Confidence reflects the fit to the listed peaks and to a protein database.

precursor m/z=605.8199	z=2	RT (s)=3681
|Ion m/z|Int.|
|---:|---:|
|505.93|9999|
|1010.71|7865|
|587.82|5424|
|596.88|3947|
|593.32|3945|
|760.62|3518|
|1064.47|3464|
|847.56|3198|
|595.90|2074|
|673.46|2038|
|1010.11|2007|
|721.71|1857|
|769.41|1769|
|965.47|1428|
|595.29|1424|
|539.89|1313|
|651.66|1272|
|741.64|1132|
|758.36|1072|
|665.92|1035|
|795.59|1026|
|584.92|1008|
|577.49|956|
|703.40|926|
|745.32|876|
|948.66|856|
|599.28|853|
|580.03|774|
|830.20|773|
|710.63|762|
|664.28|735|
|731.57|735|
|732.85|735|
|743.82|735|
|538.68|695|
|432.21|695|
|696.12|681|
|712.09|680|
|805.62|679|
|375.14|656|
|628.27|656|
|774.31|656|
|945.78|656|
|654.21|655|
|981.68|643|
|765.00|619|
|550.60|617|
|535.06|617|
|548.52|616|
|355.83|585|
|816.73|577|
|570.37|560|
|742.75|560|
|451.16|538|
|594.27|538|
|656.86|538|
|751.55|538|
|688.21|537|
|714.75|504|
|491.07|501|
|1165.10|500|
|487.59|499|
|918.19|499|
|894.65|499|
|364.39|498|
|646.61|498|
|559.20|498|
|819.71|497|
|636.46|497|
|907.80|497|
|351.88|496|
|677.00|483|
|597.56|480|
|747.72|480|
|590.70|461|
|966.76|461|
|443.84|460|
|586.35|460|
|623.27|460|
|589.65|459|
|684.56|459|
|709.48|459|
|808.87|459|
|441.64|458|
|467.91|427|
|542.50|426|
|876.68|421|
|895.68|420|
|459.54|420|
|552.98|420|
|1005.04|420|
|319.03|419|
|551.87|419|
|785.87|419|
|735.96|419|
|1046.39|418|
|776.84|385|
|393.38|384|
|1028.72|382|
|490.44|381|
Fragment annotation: 432.21 y4; 673.46 y6; 760.62 y7; 847.56 y8; 1010.71 y9; 505.93 y9^2; 364.39 b3; 451.16 b4; 965.47 b9; 1064.47 b10; 596.88 prec-H2O^2
Putative peptide: SLYSSLQDAVK
Probability: 0.99
Modified residues: none | Calculated mass: 1209.6241 Da | Matched intensity: 35% | Cleavages seen: 7 of 10 | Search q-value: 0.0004 | Organism: Homo sapiens | Observed mass: 1209.625 Da | Residues whose order the peaks leave open: S1-L2, L6-Q7, D8-A9

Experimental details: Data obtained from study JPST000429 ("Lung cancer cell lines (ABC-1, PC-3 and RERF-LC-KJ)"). The sample material stems from Homo sapiens. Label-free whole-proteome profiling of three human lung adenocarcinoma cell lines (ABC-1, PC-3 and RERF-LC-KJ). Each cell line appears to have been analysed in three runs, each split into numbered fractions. Experimental condition: strain: PC-3; material: cells; health: lung adenocarcinoma. The proteins were cleaved with trypsin. Measured on LTQ Orbitrap (CID). Low-resolution MS/MS; allow 0.5 m/z on fragment masses.